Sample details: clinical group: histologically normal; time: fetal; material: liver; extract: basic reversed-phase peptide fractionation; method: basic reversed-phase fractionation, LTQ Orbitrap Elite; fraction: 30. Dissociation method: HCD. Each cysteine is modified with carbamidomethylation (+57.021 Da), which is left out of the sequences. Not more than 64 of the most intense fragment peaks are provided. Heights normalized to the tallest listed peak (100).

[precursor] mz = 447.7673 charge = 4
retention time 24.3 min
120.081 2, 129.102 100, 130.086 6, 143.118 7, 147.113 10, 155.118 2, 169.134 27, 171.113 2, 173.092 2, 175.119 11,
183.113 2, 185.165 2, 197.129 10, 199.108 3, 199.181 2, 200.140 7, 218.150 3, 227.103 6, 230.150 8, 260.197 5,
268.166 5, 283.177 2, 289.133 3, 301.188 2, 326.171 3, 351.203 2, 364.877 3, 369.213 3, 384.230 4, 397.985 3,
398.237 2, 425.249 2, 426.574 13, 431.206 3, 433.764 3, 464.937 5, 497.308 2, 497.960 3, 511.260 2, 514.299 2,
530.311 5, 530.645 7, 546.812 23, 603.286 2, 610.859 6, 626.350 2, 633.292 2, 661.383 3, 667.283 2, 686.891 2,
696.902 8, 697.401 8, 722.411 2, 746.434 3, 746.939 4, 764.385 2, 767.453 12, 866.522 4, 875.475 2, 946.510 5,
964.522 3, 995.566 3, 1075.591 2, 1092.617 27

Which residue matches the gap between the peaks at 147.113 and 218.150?
Taking the difference yields 71.037, in agreement with alanine (A), residue mass 71.037.

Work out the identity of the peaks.
147.113 y1+ +K | 218.150 y2+ +A | 514.299 y5+ +PQA | 767.453 y7+ +PR | 384.230 y7++ | 866.522 y8+ +V | 433.764 y8++ | 995.566 y9+ +E | 1092.617 y10+ +P | 546.812 y10++ | 364.877 y10+++ | 610.859 y11++ +K | 661.383 y12++ +T | 696.902 y13++ +A | 464.937 y13+++ | 746.434 y14++ +V | 497.960 y14+++ | 530.311 y15+++ +P | 397.985 y15++++ | 200.140 b2+ +AK | 129.102 y1-H2O+ | 130.086 y1-NH3+ | 425.249 y8-NH3++ | 1075.591 y10-NH3+ | 183.113 b2-NH3+ | 268.166 int(PVA) | 283.177 int(ATK-H2O) | 301.188 int(ATK) | 326.171 int(PEV) | 369.213 int(PVAT) | 398.237 int(ATKP) | 497.308 int(PVATK) | 530.645 y15+++ isotope | 697.401 y13++ isotope | 746.939 y14++ isotope

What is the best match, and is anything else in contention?
AKPVATKPEVPRPQAAK
How sure: very high